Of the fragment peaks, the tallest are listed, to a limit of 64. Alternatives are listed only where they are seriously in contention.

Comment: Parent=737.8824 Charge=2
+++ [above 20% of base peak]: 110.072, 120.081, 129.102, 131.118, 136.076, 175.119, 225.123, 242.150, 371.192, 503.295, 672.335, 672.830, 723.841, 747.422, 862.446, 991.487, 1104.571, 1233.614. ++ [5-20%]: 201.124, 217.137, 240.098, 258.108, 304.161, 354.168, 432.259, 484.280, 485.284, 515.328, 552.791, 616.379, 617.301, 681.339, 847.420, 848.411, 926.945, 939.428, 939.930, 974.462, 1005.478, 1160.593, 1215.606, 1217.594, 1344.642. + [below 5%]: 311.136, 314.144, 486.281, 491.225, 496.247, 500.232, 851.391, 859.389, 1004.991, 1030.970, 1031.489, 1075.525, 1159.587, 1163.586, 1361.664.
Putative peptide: IQELEDMLAKER, probability 99%
PTMs: none
Monoisotopic mass: 1473.7497 Da
Mass error: +0.4 ppm
Bonds covered: 11 of 11
Protein match: Lamin-B1 (Lmnb1, P14733)
Assignments: 242.150 b2; 1233.614 y10; 371.192 b3; 175.119 y1; 991.487 y8; 1104.571 y9; 672.830 y11-NH3++; 862.446 y7; 225.123 b2-NH3; 747.422 y6; 672.335 y11-H2O++; 503.295 y4; 616.379 y5; 258.108 internal QE; 681.339 y11++; 432.259 y3; 240.098 internal QE-H2O; 1215.606 y10-H2O; 304.161 y2; 354.168 b3-NH3; 485.284 y4-H2O; 1344.642 y11-NH3; 552.791 y9++; 974.462 y8-NH3; 484.280 b4; 496.247 y8++; 859.389 b7; 500.232 internal QELE; 1361.664 y11

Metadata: The material is from Mus musculus. enzyme=trypsin. Instrument: Q Exactive HF-X, HCD.